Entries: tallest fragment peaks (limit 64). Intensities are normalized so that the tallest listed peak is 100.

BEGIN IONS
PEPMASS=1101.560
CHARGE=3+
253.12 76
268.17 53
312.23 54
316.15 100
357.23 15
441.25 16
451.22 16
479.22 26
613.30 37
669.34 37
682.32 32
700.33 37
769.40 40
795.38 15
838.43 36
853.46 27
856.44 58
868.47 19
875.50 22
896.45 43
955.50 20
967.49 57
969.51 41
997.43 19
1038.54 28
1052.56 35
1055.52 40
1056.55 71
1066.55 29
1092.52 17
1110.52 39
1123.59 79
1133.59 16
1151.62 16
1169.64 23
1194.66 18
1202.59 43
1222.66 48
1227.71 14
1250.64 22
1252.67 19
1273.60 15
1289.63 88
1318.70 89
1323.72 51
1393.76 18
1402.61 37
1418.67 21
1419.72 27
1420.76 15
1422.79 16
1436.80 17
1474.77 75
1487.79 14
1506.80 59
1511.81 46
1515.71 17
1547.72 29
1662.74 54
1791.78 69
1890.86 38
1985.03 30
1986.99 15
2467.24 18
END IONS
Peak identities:
316.15: b3
1318.70: y24++
253.12: y2
1474.77: y14
268.17: int(PVA)
1110.52: b10
613.30: int(PPFVGD)
1402.61: b12
1985.03: b17
479.22: b4
997.43: b9
1092.52: b10-H2O
1515.71: b13
441.25: int(PPFV)
451.22: a4
357.23: int(TVR)
1273.60: b11
Possible peptides: {"SDLYSTGC(cam)LLYELLTVRPPFVGDSPVAVAY": 0.90}
Elemental formula: C152H232N34O46S | Theoretical neutral mass: 3301.6581 Da | Explained intensity: 29% | Cleavages seen: 11 of 29 | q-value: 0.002 | From protein: non-specific serine/threonine protein kinase (pknB1, A0ABY3Z2C0) | Observed mass: 3301.658 Da | Specificity: one end was not made by the enzyme | Residues whose order the peaks leave open: S1-L3, S5-T6, G7-L9, L14-V16, P18-V28, A29-Y30

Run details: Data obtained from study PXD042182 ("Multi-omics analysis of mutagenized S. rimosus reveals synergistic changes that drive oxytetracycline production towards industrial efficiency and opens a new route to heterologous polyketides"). Source species: Streptomyces rimosus subsp. rimosus. Sample conditions: material: cells. Enzyme used for proteolysis: trypsin. The instrument used was Q Exactive HF. Where isotope peaks gave a fragment's charge, it was converted to its singly charged m/z.